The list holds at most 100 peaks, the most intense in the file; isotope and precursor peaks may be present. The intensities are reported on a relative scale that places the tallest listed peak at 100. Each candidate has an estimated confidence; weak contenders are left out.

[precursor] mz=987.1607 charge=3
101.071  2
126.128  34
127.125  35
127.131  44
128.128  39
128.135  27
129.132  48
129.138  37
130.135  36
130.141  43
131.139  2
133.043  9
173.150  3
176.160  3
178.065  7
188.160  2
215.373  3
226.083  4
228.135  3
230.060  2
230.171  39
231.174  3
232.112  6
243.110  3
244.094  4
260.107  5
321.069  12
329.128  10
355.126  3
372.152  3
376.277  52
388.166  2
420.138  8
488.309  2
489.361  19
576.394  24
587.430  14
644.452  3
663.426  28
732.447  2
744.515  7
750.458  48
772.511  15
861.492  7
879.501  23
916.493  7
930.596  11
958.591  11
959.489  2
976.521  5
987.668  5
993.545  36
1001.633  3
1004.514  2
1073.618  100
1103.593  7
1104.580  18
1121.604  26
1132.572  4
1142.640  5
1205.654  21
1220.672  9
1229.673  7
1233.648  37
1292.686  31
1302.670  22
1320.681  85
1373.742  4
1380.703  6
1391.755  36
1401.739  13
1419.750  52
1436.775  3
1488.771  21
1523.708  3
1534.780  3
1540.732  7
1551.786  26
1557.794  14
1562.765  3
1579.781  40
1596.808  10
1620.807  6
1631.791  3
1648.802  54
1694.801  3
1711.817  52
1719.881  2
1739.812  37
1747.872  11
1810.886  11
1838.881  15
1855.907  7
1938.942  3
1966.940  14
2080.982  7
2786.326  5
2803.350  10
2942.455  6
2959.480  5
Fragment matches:
mz,ion
376.277,y(1)
489.361,y(2)
576.394,y(3)
663.426,y(4)
750.458,y(5)
879.501,y(6)
993.545,y(7)
1121.604,y(8)
1220.672,y(9)
1380.703,y(10)
1540.732,y(11)
587.430,b(1)
644.452,b(2)
772.511,b(3)
958.591,b(4)
1073.618,b(5)
1233.648,b(6)
1320.681,b(7)
1419.750,b(8)
1579.781,b(9)
1739.812,b(10)
1838.881,b(11)
1966.940,b(12)
2080.982,b(13)
732.447,y(5)-H2O
861.492,y(6)-H2O
976.521,y(7)-NH3
1103.593,y(8)-H2O
1104.580,y(8)-NH3
1523.708,y(11)-NH3
1302.670,b(7)-H2O
1401.739,b(8)-H2O
1562.765,b(9)-NH3
744.515,a(3)
930.596,a(4)
1205.654,a(6)
1292.686,a(7)
1391.755,a(8)
1551.786,a(9)
1711.817,a(10)
1810.886,a(11)
1938.942,a(12)
2959.480,prec
226.083,internal NE-H2O
228.135,internal VQ
232.112,internal VC[Carbamidomethyl]-CO
243.110,internal QN
244.094,internal NE
260.107,internal VC[Carbamidomethyl]
321.069,internal C[Carbamidomethyl]C[Carbamidomethyl]
372.152,internal QNE
388.166,internal C[Carbamidomethyl]VQ
420.138,internal VC[Carbamidomethyl]C[Carbamidomethyl]
101.071,Imm-Q
133.043,Imm-C(cam)
230.171,intact tag
126.128,tag reporter
127.125,tag reporter
127.131,tag reporter
128.128,tag reporter
128.135,tag reporter
129.132,tag reporter
129.138,tag reporter
130.135,tag reporter
130.141,tag reporter
131.139,tag reporter
231.174,intact tag isotope
Call: [TMT6plex]-K[TMT6plex]GQWDC[Carbamidomethyl]SVC[Carbamidomethyl]C[Carbamidomethyl]VQNESSSLK[TMT6plex]
Match confidence: confident, 99%
Mass error: -0.1 ppm
Cleavages seen: 18 of 18
Source protein: E3 SUMO-protein ligase RanBP2 (RANBP2, P49792)
Position in protein: 1782-1800
Protein's organism: Homo sapiens
Precursor neutral mass: 2958.460 Da

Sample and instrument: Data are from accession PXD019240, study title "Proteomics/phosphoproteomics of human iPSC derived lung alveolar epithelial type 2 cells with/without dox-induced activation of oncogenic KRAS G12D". This one is from Homo sapiens. Recorded for this sample: strain: iPSC line with NKX2-1 GFP and SFTPC tdTomato reporters; material: iPSC-derived alveolar epithelial type 2 cells; genotype: doxycycline-inducible KRAS G12D in AAVS1; extract: whole proteome; tmt mix: doxycycline vs vehicle. The protease used was trypsin. Recorded on Q Exactive HF-X. These are deconvoluted peaks, so an ion of higher charge, the precursor included, can appear at its 1+ m/z.